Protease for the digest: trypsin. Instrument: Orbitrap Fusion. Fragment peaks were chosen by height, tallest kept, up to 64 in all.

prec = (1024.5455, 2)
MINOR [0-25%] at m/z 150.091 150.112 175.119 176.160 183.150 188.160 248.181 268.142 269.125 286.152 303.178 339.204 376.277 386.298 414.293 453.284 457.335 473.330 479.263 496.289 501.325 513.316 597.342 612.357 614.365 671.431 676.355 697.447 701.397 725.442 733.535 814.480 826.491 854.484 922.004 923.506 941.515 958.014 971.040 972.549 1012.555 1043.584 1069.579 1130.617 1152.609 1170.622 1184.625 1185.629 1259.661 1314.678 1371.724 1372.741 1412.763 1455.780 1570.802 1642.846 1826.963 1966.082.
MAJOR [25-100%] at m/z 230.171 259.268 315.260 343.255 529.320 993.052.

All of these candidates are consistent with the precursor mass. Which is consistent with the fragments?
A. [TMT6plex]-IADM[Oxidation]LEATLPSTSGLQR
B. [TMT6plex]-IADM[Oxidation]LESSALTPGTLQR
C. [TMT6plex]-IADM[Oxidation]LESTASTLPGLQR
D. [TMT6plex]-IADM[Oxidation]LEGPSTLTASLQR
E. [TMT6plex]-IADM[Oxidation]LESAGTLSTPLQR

(E)
The number of matched b and y ions is 9 for A, 10 for B, 10 for C, 9 for D and 15 for E.

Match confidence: 0.99
What each peak is:
whole tag 230.171
b3 529.320
a1 315.260
b1 343.255
y1 175.119
y4 513.316
y11 1130.617
y4-NH3 496.289
b4-CH4SO 612.357
b2 414.293
b6-CH4SO 854.484
y14-CH4SO 1455.780
b5-CH4SO 725.442
a3 501.325
y2-NH3 286.152
y10 1043.584
y9 972.549
y12 1259.661
internal PLQ 339.204
b7-CH4SO 941.515
b4 676.355
y13 1372.741
y6 701.397
y7 814.480
b9-CH4SO 1069.579
y5 614.365
y15-CH4SO 1570.802
a2 386.298
b8-CH4SO 1012.555
b10-CH4SO 1170.622
y5-NH3 597.342
y2 303.178